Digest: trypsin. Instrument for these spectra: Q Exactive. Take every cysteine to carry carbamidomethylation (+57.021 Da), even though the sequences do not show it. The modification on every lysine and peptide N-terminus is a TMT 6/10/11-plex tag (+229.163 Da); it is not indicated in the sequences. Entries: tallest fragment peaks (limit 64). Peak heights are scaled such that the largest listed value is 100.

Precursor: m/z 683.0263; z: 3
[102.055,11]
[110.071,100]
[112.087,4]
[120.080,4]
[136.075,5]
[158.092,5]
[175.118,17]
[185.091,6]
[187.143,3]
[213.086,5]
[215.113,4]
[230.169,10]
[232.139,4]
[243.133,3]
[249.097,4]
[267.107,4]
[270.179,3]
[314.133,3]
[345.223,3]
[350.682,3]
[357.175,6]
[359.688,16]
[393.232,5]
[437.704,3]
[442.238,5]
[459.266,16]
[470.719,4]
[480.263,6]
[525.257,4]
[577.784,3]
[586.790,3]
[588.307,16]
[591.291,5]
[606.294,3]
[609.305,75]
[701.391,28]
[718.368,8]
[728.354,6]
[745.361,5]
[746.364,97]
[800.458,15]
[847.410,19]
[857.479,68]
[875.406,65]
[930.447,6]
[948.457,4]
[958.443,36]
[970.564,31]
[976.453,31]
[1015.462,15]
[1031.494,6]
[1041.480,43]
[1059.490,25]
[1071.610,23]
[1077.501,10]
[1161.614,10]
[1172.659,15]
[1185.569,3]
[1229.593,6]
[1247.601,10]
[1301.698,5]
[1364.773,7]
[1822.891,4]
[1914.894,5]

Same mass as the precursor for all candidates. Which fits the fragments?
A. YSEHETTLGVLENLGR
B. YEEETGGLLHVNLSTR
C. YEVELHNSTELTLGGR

Final answer: A, YSEHETTLGVLENLGR. Totals of matched b and y ions: 20 for A, 2 for B and 3 for C.

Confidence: confident, 99%
Explained peaks: {"102.055": "imm E", "110.071": "imm H", "112.087": "imm R-NH3", "136.075": "imm Y", "158.092": "y1-NH3", "175.118": "y1", "215.113": "y2-NH3", "230.169": "whole tag", "232.139": "y2", "243.133": "LE internal", "249.097": "EH-H2O internal", "267.107": "EH internal", "270.179": "LGV internal", "345.223": "y3", "357.175": "LEN internal", "393.232": "b1", "442.238": "y4-NH3", "459.266": "y4", "480.263": "b2", "586.790": "b8-H2O^2", "588.307": "y5", "591.291": "b3-H2O", "609.305": "b3", "701.391": "y6", "718.368": "a4", "728.354": "b4-H2O", "746.364": "b4", "800.458": "y7", "847.410": "a5", "857.479": "y8", "875.406": "b5", "948.457": "a6", "958.443": "b6-H2O", "970.564": "y9", "976.453": "b6", "1059.490": "b7-H2O", "1071.610": "y10", "1077.501": "b7", "1172.659": "y11", "1229.593": "b9-H2O", "1247.601": "b9", "1301.698": "y12"}